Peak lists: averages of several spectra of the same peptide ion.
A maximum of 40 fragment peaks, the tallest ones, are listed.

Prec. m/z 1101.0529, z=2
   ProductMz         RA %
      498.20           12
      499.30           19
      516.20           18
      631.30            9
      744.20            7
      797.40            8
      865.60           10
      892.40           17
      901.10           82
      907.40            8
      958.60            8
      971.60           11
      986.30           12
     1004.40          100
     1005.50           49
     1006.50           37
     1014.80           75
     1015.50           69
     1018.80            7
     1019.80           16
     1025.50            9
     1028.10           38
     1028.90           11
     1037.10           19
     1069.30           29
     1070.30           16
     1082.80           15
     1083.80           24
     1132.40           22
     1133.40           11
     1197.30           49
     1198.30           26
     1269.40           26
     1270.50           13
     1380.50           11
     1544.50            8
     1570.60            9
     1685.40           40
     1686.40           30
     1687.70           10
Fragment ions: 516.20 = y4 | 631.30 = y5 | 744.20 = y6 | 907.40 = y7 | 1004.40 = y8 | 1132.40 = y9 | 1269.40 = y10 | 1544.50 = y12 | 865.60 = y14++ | 901.10 = y15++ | 958.60 = y16++ | 1014.80 = y17++ | 1069.30 = b10 | 1197.30 = b11 | 1570.60 = b14 | 1685.40 = b15 | 971.60 = b17++ | 1028.10 = b18++ | 498.20 = y4-H2O | 986.30 = y8-H2O | 1380.50 = y11-NH3 | 1018.80 = b18-H2O++ | 1005.50 = y8 isotope | 1070.30 = b10 isotope | 1133.40 = y9 isotope | 1198.30 = b11 isotope | 1270.50 = y10 isotope | 1686.40 = b15 isotope
Peptide call: GDIDANAFQHKPYLDQQLK [high]
Molecular formula: C98H149N27O31; Bond coverage: 14 of 18; From protein: D-methionine-binding lipoprotein MetQ (metQ, P28635); Position in protein: 79-97; Species: Escherichia coli; Residues whose order the peaks leave open: G1-D2, N6-A7, F8-Q9

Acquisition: The material is from Escherichia coli. The experiment used CID for fragmentation. Fragment tolerance: 0.5 m/z.